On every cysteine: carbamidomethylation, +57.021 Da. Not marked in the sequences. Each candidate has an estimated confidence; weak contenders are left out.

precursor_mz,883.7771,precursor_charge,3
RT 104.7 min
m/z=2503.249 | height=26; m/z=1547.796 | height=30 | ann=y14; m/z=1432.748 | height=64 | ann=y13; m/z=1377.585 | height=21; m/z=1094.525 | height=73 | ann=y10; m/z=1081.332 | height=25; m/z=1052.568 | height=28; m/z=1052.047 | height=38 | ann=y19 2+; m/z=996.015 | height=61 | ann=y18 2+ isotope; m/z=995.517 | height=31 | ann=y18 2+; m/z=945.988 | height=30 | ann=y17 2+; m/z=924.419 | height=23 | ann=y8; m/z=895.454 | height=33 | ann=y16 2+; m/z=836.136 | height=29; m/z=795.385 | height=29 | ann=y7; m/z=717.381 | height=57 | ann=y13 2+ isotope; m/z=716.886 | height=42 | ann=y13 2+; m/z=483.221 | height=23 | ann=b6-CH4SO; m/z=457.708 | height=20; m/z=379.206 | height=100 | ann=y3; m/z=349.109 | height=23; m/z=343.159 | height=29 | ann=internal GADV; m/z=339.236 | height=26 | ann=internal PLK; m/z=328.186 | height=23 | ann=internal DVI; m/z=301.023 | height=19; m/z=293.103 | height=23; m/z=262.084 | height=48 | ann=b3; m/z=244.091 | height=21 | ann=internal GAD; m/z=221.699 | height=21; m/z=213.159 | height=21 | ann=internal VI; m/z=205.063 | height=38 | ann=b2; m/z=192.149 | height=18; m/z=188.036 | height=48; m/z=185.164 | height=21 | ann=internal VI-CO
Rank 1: GM(+15.99)GADVIVTEIDPLKGLEAVMDGFR (99%)
Modified residues: oxidation on M2
Calculated monoisotopic mass: 2648.3190 Da
Intensity explained: 74%
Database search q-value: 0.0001
From protein: Adenosylhomocysteinase (ahcY, A0A0K2G8F8)
Organism: Nitrospira moscoviensis
Neutral mass: 2648.309 Da

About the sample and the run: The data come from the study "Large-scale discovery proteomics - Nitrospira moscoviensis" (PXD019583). The sample was obtained from Nitrospira moscoviensis. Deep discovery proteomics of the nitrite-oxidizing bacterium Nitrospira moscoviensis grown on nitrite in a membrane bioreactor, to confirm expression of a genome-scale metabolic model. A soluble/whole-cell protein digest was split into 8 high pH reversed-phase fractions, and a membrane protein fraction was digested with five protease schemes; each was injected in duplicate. Recorded for this sample: run type: fraction series; strain: M-1; genome: NZ_CP011801.1; material: cells; medium: NOB mineral salts medium with nitrite; setting: membrane bioreactor, steady state; extract: soluble protein fraction, high pH reversed-phase fractionated; fraction: high pH fraction 7. Proteolytic enzyme: trypsin. Acquisition instrument: Q Exactive.